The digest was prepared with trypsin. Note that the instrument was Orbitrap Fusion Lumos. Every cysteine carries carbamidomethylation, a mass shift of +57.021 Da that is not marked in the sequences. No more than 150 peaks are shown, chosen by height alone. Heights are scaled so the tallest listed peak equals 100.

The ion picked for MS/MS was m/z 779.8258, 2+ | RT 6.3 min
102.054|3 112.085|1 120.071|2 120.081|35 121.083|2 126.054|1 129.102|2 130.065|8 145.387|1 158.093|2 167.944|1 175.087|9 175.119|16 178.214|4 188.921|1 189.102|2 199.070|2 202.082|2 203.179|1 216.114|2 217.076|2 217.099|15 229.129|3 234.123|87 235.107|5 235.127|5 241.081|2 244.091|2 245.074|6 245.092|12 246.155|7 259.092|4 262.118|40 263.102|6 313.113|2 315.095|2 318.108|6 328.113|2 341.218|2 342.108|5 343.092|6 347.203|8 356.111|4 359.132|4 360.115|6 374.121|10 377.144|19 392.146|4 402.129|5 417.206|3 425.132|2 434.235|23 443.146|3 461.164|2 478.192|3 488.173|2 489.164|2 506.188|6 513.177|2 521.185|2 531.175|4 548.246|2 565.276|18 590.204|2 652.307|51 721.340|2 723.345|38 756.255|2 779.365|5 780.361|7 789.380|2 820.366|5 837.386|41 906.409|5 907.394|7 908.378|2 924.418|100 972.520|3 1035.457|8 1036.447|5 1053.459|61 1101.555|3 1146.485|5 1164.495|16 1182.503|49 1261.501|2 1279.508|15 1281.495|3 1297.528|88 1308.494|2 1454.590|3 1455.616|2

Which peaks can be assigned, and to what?
175.119 y1 | 246.155 y2 | 347.203 y3 | 434.235 y4 | 565.276 y5 | 652.307 y6 | 723.345 y7 | 837.386 y8 | 924.418 y9 | 1053.459 y10 | 1182.503 y11 | 1297.528 y12 | 262.118 b2 | 377.144 b3 | 506.188 b4 | 158.093 y1-NH3 | 229.129 y2-NH3 | 417.206 y4-NH3 | 548.246 y5-NH3 | 820.366 y8-NH3 | 906.409 y9-H2O | 907.394 y9-NH3 | 1035.457 y10-H2O | 1164.495 y11-H2O | 1279.508 y12-H2O | 245.092 b2-NH3 | 359.132 b3-H2O | 360.115 b3-NH3 | 488.173 b4-H2O | 489.164 b4-NH3 | 234.123 a2 | 478.192 a4 | 202.082 int SN | 235.107 int FD-CO | 241.081 int EE-H2O | 259.092 int EE | 263.102 int FD | 374.121 int DEE | 392.146 int FDE | 521.185 int FDEE | 102.054 immonium E | 112.085 immonium R-NH3 | 120.081 immonium F | 121.083 immonium F M+1 | 235.127 a2 M+1

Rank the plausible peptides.
NFDEESNASMSTAR (confident)

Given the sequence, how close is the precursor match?
We calculate m/z 779.8256, so the error is +0.3 ppm.